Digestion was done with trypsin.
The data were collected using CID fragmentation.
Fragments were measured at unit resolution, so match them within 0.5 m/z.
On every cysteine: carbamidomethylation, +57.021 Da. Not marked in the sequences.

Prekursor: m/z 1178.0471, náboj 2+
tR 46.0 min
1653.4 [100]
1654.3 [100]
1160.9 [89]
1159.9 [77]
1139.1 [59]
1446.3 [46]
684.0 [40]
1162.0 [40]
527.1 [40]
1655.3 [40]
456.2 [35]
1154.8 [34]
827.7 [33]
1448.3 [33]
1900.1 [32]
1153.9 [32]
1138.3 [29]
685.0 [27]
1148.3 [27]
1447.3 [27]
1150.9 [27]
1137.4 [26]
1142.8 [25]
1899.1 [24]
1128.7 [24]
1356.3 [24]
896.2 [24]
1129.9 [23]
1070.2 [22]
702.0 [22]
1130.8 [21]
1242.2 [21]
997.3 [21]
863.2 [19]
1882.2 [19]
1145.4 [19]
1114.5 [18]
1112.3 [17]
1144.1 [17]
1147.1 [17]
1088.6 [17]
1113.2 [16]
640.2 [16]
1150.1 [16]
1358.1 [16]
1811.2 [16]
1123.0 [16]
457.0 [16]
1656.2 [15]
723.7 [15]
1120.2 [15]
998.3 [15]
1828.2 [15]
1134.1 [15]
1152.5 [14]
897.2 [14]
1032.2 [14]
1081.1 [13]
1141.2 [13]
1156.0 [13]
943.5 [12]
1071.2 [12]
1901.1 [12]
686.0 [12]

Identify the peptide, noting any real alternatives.
EEEENAPAEDEDTGAQIAPIVK (confidence 99%)

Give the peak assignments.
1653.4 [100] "y16"
1654.3 [100] "y16 iso1"
1160.9 [89] "?"
1159.9 [77] "?"
1139.1 [59] "?"
1446.3 [46] "?"
684.0 [40] "b6-H2O"
1162.0 [40] "?"
527.1 [40] "y5"
1655.3 [40] "?"
456.2 [35] "y4"
1154.8 [34] "?"
827.7 [33] "y16++"
1448.3 [33] "?"
1900.1 [32] "?"
1153.9 [32] "?"
1138.3 [29] "?"
685.0 [27] "?"
1148.3 [27] "?"
1447.3 [27] "?"
1150.9 [27] "?"
1137.4 [26] "?"
1142.8 [25] "?"
1899.1 [24] "?"
1128.7 [24] "?"
1356.3 [24] "y13"
896.2 [24] "?"
1129.9 [23] "?"
1070.2 [22] "?"
702.0 [22] "b6"
1130.8 [21] "?"
1242.2 [21] "?"
997.3 [21] "y10"
863.2 [19] "?"
1882.2 [19] "?"
1145.4 [19] "?"
1114.5 [18] "b10"
1112.3 [17] "y11"
1144.1 [17] "?"
1147.1 [17] "?"
1088.6 [17] "?"
1113.2 [16] "?"
640.2 [16] "y6"
1150.1 [16] "?"
1358.1 [16] "b12"
1811.2 [16] "?"
1123.0 [16] "?"
457.0 [16] "?"
1656.2 [15] "?"
723.7 [15] "?"
1120.2 [15] "?"
998.3 [15] "y10 iso1"
1828.2 [15] "?"
1134.1 [15] "?"
1152.5 [14] "?"
897.2 [14] "?"
1032.2 [14] "?"
1081.1 [13] "?"
1141.2 [13] "?"
1156.0 [13] "?"
943.5 [12] "?"
1071.2 [12] "?"
1901.1 [12] "?"
686.0 [12] "?"

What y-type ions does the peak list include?
y4, y5, y6, y10, y11, y13 and y16.

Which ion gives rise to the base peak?
The peak at m/z 1653.4 is assigned to y16, which represents the last 16 residues (PAEDEDTGAQIAPIVK), charge 1+.

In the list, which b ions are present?
b6, b10 and b12.